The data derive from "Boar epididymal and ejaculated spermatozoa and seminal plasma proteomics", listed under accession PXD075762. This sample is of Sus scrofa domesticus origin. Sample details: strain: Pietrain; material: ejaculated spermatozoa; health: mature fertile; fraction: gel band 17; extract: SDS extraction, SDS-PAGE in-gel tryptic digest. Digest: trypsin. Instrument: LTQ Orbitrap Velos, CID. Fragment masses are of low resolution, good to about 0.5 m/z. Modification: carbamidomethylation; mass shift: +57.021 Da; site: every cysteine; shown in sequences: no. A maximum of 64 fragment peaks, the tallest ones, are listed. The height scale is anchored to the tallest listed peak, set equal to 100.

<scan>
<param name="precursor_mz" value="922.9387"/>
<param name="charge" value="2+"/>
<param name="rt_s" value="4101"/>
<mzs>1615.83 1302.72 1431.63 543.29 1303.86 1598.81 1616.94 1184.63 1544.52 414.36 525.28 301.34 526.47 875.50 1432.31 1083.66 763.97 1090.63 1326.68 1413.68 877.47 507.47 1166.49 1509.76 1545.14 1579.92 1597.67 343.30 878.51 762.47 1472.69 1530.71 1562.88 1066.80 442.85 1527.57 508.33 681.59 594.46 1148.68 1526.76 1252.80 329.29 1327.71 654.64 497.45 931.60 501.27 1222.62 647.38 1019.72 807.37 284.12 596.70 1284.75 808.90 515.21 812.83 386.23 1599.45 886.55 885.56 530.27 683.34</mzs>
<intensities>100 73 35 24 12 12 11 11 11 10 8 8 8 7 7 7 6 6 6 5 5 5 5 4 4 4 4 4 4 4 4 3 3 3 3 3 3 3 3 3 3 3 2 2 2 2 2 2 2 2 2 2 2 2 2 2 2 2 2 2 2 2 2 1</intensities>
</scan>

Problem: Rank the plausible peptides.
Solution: SLNVEPDGTGLTCSLAPN, probability 0.99

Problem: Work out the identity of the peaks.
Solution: 301.34 (y3), 414.36 (y4 or b4), 501.27 (y5), 525.28 (b5-H2O), 543.29 (b5), 762.47 (y7), 875.50 (y8), 1083.66 (b11), 1090.63 (y11), 1184.63 (b12), 1302.72 (y13), 1303.86 (y13 iso1), 1326.68 (b13-H2O), 1431.63 (y14), 1526.76 (b15-H2O), 1530.71 (y15), 1598.81 (b16-NH3), 1615.83 (b16), 1616.94 (b16 iso1)